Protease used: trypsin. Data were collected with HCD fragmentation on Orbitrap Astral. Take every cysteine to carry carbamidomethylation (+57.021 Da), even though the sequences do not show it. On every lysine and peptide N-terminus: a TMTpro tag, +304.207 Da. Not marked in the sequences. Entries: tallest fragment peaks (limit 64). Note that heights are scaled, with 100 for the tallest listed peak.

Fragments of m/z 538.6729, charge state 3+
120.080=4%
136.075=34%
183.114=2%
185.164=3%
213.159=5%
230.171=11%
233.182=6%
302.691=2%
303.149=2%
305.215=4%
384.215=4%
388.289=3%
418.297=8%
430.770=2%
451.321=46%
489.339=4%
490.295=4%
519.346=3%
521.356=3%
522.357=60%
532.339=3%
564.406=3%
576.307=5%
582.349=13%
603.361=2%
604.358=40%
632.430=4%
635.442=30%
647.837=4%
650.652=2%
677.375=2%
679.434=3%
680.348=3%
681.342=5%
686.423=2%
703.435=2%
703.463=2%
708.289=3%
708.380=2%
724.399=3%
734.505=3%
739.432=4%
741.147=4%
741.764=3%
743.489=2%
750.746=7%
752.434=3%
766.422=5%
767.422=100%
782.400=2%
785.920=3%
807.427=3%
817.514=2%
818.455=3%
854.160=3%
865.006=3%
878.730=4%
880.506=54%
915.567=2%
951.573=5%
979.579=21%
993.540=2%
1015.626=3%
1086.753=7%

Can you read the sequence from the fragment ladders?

Given a precursor m/z of 538.6729 and a charge of 3+, the neutral mass equals 1612.997 Da.

y series (read from the C-terminus; start 19.018, water plus a proton):
y1 451.321: +432.303 = K(+304.21)
y2 522.357: +71.036 = A
y3 635.442: +113.085 = L/I
y4 734.505: +99.063 = V
What remains between the final y ion and the whole peptide (MH+)? 879.50 = a gap, not read here

b-ion series, N-terminus onward, starting at 1.007 (a proton):
b1 418.297: +417.290 = L/I with the terminal +304.21
b2 489.339: +71.042 = A
b3 604.358: +115.019 = D
b4 767.422: +163.064 = Y
b5 880.506: +113.084 = L/I
b6 979.579: +99.073 = V
Spacing between the final b ion and MH+ minus water: 616.41 = a gap, not read here

The peptide assignment is LADYLVLAK, for which the calculated mass is 1613.005 Da. Telling L from I takes more than these masses.

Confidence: 99%
Annotation: [(136.075, "immonium Y"), (185.164, "internal LV-CO"), (213.159, "internal LV"), (305.215, "whole tag"), (418.297, "b1"), (451.321, "y1"), (489.339, "b2"), (522.357, "y2"), (604.358, "b3"), (635.442, "y3"), (734.505, "y4"), (739.432, "a4"), (767.422, "b4"), (880.506, "b5"), (979.579, "b6")]